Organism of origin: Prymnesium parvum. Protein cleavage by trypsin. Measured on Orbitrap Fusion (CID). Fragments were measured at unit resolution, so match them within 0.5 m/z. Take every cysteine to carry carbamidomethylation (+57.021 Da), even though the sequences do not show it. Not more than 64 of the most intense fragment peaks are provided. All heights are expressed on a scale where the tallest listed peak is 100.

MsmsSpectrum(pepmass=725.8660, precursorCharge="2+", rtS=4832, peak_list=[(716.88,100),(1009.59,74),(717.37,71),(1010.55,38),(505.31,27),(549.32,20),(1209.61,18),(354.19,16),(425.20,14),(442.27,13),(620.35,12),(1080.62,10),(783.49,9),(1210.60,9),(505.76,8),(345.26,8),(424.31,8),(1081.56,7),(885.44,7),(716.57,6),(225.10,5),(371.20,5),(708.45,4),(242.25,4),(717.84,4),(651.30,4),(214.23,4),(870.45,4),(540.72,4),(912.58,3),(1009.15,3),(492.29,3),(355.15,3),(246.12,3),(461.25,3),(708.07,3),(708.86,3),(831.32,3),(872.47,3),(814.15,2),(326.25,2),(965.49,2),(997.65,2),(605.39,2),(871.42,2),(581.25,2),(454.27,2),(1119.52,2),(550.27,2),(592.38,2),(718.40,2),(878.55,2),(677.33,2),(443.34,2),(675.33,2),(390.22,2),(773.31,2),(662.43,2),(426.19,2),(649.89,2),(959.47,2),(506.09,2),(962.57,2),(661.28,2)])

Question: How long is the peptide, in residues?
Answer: 13 residues long.

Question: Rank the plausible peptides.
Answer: QIEAPEYAGFVAR
Est. probability: 0.99
Other possibilities: none close

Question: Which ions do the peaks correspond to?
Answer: 246.12 y2; 345.26 y3; 492.29 y4; 549.32 y5; 620.35 y6; 783.49 y7; 912.58 y8; 1009.59 y9; 505.31 y9++; 1080.62 y10; 1209.61 y11; 605.39 y11++; 242.25 b2; 371.20 b3; 442.27 b4; 831.32 b7; 959.47 b9; 225.10 b2-NH3; 354.19 b3-NH3; 424.31 b4-H2O; 425.20 b4-NH3; 651.30 b6-NH3; 885.44 b8-NH3; 214.23 a2; 716.88 prec-H2O++; 355.15 b3-NH3 M+1; 426.19 b4-NH3 M+1; 443.34 b4 M+1; 550.27 y5 M+1; 1010.55 y9 M+1; 1081.56 y10 M+1; 1210.60 y11 M+1